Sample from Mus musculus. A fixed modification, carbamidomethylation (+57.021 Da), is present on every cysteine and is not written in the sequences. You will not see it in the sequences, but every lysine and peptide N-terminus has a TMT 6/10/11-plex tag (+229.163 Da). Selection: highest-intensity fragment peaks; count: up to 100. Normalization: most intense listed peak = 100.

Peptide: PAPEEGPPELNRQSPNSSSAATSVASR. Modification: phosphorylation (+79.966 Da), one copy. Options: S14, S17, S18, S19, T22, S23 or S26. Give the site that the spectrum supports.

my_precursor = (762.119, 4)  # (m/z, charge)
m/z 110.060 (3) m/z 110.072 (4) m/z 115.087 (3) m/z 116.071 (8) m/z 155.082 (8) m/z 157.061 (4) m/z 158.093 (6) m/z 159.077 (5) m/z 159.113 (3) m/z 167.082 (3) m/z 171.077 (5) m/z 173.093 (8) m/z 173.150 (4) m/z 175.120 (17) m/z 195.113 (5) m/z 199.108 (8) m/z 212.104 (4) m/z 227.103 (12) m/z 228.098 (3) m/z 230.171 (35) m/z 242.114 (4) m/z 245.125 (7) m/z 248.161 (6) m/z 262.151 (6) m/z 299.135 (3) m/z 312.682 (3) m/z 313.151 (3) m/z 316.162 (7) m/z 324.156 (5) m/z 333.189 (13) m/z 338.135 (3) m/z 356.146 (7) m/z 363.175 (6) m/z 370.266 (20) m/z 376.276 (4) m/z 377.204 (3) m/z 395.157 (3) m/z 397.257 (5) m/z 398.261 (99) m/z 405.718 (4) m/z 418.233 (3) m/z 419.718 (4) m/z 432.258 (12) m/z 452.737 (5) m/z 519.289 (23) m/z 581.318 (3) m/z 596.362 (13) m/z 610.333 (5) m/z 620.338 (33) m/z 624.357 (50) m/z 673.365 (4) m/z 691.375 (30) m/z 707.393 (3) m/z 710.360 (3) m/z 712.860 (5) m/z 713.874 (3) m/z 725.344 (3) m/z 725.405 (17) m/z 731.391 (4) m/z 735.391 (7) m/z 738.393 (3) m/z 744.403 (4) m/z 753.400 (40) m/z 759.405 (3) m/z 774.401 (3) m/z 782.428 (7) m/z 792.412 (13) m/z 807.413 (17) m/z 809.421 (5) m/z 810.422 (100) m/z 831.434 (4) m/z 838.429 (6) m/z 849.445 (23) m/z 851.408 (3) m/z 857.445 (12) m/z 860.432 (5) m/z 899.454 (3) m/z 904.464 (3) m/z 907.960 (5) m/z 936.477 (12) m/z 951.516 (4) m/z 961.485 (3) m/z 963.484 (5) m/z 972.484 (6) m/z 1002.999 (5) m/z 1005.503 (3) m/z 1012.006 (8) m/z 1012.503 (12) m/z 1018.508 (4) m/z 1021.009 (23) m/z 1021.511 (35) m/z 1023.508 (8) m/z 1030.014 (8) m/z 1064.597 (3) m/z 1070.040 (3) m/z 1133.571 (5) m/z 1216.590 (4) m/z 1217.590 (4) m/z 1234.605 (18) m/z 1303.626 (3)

The modification is on S14: PAPEEGPPELNRQS(ph)PNSSSAATSVASR. The signal assigned to y11 at 1023.508 and y13 at 1234.605 is compatible with S14 and not with S17. Modification at S14 explains y10 at 936.477, y11 at 1023.508 and y13 at 1234.605; modification at S18 does not. When tested against y9 at 849.445, y10 at 936.477 and y13 at 1234.605, the placement at S14 holds and the placement at S19 does not.

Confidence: confident, 99%
Peaks accounted for:
175.120 y1
262.151 y2
333.189 y3
432.258 y4
519.289 y5
620.338 y6
691.375 y7
849.445 y9
936.477 y10
1023.508 y11
1234.605 y13
398.261 b2
624.357 b4
753.400 b5
810.422 b6
1133.571 b9
158.093 y1-NH3
245.125 y2-NH3
316.162 y3-NH3
673.365 y7-H2O
744.403 y8-H2O
831.434 y9-H2O
1005.503 y11-H2O
1216.590 y13-H2O
1303.626 y14-H3PO4
907.960 y18-H3PO4^2+
972.484 y19-H3PO4^2+
1021.009 y20-H3PO4^2+
735.391 b5-H2O
792.412 b6-H2O
857.445 b14-H3PO4^2+
370.266 a2
596.362 a4
725.405 a5
782.428 a6
155.082 internal GP
159.077 internal SA
173.093 internal AT
195.113 internal PP
199.108 internal PE-CO
212.104 internal PN
227.103 internal PE
299.135 internal PNS
324.156 internal PPE
338.135 internal PEE-H2O
356.146 internal PEE
610.333 internal PELNR
707.393 internal PPELNR
738.393 internal PELNRQ
230.171 intact tag
1021.511 y20-H3PO4^2+ isotope
1217.590 y13-H2O isotope